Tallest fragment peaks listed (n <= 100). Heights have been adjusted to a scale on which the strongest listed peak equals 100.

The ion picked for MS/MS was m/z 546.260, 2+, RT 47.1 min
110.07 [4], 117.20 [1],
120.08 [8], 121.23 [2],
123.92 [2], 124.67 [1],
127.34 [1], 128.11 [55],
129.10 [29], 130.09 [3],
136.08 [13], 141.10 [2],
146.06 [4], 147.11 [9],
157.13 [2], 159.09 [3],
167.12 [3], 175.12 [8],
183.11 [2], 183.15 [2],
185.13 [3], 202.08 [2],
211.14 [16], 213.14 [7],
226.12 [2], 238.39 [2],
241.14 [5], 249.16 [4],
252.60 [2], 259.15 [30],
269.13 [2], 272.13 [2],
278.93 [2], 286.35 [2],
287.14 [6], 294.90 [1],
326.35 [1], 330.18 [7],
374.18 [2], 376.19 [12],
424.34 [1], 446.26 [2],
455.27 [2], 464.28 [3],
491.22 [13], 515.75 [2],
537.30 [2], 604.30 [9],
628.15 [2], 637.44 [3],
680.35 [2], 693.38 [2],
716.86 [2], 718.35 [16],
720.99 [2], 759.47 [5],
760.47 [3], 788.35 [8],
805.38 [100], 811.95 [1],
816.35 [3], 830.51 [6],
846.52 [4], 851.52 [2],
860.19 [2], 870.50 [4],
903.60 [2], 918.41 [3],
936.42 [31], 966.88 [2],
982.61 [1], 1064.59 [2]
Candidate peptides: {"[+42.0106]-LMSNLDSNR": "almost certain"}
Molecular formula: C43H74N14O17S; Monoisotopic mass: 1090.5077 Da; Bonds covered: 7 of 8; Species: Homo sapiens; Measured neutral mass: 1090.505 Da; Residues the ladder does not order: S7-N8
Fragment annotation: y7 (805.38), a1 (128.11), y8 (936.42), a2 (259.15), y6 (718.35), y4 (491.22), y3 (376.19), y5 (604.30), y7-NH3 (788.35), y1 (175.12), b2 (287.14), y8-H2O (918.41), b3 (374.18), y2-NH3 (272.13), b2-H2O (269.13), internal SN (202.08)

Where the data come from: Derived from Homo sapiens. Proteins were subjected to digestion with trypsin. Frag. method: HCD.